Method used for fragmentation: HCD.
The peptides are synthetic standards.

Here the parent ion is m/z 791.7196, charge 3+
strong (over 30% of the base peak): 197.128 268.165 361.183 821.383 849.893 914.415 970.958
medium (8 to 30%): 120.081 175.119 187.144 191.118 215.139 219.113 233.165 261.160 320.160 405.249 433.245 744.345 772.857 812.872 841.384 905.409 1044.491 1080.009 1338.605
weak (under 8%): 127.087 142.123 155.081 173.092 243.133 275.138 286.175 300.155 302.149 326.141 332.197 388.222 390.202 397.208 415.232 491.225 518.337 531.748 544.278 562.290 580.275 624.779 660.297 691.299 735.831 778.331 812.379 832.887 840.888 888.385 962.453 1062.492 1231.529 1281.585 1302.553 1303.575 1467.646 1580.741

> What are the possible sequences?
LTAFLEGPGPAAGEQRSGASDGER
Assignment confidence: high

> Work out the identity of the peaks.
120.081 -> imm(F) | 127.087 -> internal GP-CO | 155.081 -> internal GP | 173.092 -> internal TA | 175.119 -> y(1) | 187.144 -> a(2) | 191.118 -> internal AF-CO | 197.128 -> b(2)-H2O | 215.139 -> b(2) | 219.113 -> internal AF | 233.165 -> internal FL-CO | 243.133 -> internal LE | 261.160 -> internal FL | 268.165 -> b(3)-H2O | 286.175 -> b(3) | 300.155 -> internal LEG | 302.149 -> internal TAF-H2O | 320.160 -> internal TAF | 332.197 -> internal AFL | 361.183 -> y(3) | 390.202 -> internal FLE | 397.208 -> internal LEGP | 405.249 -> a(4) | 415.232 -> b(4)-H2O | 433.245 -> b(4) | 531.748 -> y(10)++ | 624.779 -> y(12)++ | 660.297 -> y(13)++ | 691.299 -> y(7) | 735.831 -> y(15)-NH3++ | 744.345 -> y(15)++ | 772.857 -> y(16)++ | 778.331 -> y(8) | 812.379 -> y(17)-H2O++ | 812.872 -> y(17)-NH3++ | 821.383 -> y(17)++ | 840.888 -> y(18)-H2O++ | 841.384 -> y(18)-NH3++ | 849.893 -> y(18)++ | 905.409 -> y(19)-H2O++ | 914.415 -> y(19)++ | 970.958 -> y(20)++ | 1044.491 -> y(21)++ | 1062.492 -> y(10) | 1080.009 -> y(22)++ | 1231.529 -> y(12)-NH3

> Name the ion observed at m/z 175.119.
The ion observed at m/z 175.119 is y(1). It represents the last residue (R), charge 1+.

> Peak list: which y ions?
y1, y3, y7, y8, y10, y12, y13, y15, y16, y17, y18, y19, y20, y21 and y22.